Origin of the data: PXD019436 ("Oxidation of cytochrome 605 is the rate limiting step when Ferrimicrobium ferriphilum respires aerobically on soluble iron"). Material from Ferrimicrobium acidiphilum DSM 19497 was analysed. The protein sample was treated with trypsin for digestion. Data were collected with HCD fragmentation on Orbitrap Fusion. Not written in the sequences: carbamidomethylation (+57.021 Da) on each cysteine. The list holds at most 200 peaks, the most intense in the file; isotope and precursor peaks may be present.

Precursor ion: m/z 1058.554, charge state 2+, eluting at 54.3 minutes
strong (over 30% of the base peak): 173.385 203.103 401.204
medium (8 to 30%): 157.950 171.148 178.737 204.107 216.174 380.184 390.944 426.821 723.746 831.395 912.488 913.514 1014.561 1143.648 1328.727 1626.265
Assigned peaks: y2 at 203.103, y4 at 401.204, y8 at 831.395, b9 at 1014.561, y2 iso1 at 204.107
First choice: LTTNIFNPLISALGMEPTPS
Chance of being right: 60%
Alternative assignments: something else 40%
Neutral mass: 2115.093 Da